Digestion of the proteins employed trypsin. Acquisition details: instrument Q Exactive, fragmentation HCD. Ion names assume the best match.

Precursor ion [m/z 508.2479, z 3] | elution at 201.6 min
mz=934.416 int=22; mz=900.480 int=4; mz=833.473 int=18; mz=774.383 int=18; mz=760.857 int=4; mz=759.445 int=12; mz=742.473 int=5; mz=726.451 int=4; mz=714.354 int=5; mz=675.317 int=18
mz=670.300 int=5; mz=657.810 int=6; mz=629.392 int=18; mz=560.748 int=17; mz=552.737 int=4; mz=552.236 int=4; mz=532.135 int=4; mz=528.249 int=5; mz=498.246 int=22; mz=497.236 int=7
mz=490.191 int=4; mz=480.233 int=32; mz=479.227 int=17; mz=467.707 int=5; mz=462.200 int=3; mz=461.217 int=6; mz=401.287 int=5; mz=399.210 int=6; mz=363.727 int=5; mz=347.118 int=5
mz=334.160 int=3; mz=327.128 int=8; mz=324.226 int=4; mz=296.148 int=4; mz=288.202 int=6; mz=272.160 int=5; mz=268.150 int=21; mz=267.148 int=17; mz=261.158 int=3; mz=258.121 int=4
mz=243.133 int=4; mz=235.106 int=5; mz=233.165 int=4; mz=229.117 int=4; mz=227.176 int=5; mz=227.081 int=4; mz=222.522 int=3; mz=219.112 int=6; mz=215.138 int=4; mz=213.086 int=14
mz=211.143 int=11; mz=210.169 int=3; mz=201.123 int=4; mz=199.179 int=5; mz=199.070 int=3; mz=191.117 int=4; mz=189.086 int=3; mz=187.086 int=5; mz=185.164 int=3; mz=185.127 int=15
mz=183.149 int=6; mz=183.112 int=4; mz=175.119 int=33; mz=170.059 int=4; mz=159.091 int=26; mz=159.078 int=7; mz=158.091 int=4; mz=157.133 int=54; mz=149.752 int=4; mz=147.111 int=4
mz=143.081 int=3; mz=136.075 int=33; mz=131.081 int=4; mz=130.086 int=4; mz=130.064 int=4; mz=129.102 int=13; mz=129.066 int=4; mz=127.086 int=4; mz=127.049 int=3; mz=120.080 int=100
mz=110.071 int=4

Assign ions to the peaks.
{"Imm-F": 120.080, "a2": 157.133, "y1": 175.119, "Imm-W": 159.091, "y7": 934.416, "y6": 774.383, "y5": 675.317, "y8^2": 560.748, "b2": 185.127, "y3": 399.210, "int(FA)": 219.112, "y4": 528.249, "int(WC[Carbamidomethyl])": 347.118, "y7^2": 467.707, "int(AW)": 258.121, "y8-NH3^2 isotope": 552.737, "y1-NH3": 158.091, "y8-NH3^2": 552.236, "int(LF-CO)": 233.165, "Imm-H": 110.071, "int(FA-CO)": 191.117, "int(LF)": 261.158}

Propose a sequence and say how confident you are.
{"ALFAWC[Carbamidomethyl]VFESHR": 0.99}

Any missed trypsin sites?
Zero.

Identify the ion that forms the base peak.
m/z 120.080 is due to Imm-F, that is, the immonium ion of phenylalanine.

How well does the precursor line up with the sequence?
The computed m/z is 508.2468; the error is therefore +2.1 ppm.

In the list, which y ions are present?
y1, y3, y4, y5, y6, y7 and y8.